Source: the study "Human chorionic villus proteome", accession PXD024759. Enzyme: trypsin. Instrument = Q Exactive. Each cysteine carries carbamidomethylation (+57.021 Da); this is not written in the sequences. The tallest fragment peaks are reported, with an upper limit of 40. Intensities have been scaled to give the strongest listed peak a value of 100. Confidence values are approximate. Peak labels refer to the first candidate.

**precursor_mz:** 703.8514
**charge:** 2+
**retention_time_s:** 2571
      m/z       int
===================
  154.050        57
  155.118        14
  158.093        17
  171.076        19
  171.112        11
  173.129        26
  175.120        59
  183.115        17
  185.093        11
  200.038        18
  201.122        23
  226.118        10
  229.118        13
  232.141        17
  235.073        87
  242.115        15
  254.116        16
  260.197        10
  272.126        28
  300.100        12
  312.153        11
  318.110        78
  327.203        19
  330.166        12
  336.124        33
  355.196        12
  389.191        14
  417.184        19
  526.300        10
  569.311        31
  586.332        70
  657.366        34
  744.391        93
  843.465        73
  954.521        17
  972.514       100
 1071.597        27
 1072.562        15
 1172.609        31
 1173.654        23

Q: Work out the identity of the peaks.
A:
  175.12 y1 +R
  232.14 y2 +G
  586.33 y6
  657.37 y7 +A
  744.39 y8 +S
  843.47 y9 +V
  972.51 y10 +E
  1071.60 y11 +V
  1172.61 y12 +T
  235.07 b2 +SM[Oxidation]
  336.12 b3 +T
  158.09 y1-NH3
  569.31 y6-NH3
  171.08 b2-CH4SO
  272.13 b3-CH4SO
  318.11 b3-H2O
  417.18 b4-H2O
  171.11 int GI
  173.13 int TV-CO
  183.12 int TV-H2O
  185.09 int PS
  201.12 int TV
  229.12 int VE
  242.12 int PSG
  312.15 int TVE-H2O
  330.17 int TVE
  355.20 int VSAP

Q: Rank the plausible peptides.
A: SM[Oxidation]TVEVSAPSGIGR 0.99